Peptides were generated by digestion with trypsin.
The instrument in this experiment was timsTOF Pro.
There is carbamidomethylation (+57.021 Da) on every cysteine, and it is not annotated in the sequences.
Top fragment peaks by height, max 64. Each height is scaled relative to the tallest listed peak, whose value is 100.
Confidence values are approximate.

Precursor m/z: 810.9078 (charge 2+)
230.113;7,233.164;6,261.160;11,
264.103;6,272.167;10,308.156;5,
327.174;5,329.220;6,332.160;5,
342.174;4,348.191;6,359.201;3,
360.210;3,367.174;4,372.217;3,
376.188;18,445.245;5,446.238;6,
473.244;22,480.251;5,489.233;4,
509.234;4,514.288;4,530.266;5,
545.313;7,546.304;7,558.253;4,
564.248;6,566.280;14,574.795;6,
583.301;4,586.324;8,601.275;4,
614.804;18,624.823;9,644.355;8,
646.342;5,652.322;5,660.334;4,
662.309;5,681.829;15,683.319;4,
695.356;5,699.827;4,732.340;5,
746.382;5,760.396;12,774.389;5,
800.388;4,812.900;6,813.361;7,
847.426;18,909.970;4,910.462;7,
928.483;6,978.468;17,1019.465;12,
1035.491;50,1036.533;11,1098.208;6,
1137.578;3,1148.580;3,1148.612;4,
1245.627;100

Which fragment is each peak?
[(359.201, "y3 +SPR"), (446.238, "y4 +S"), (545.313, "y5 +V"), (760.396, "y7 +NT"), (847.426, "y8 +S"), (978.468, "y9 +M"), (1035.491, "y10 +G"), (1148.580, "y11 +L"), (574.795, "y11++"), (1245.627, "y12 +P"), (261.160, "b2 +IF"), (376.188, "b3 +D"), (473.244, "b4 +P"), (586.324, "b5 +L"), (774.389, "b7 +GM"), (342.174, "y3-NH3"), (566.280, "y11-NH3++"), (614.804, "y12-NH3++"), (233.164, "a2"), (348.191, "a3"), (445.245, "a4")]

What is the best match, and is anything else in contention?
IFDPLGMSNTVSSPR
Match probability: 99%

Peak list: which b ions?
b2, b3, b4, b5 and b7.

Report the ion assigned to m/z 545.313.
That peak, m/z 545.313, is y5: the last 5 residues (VSSPR), charge 1+.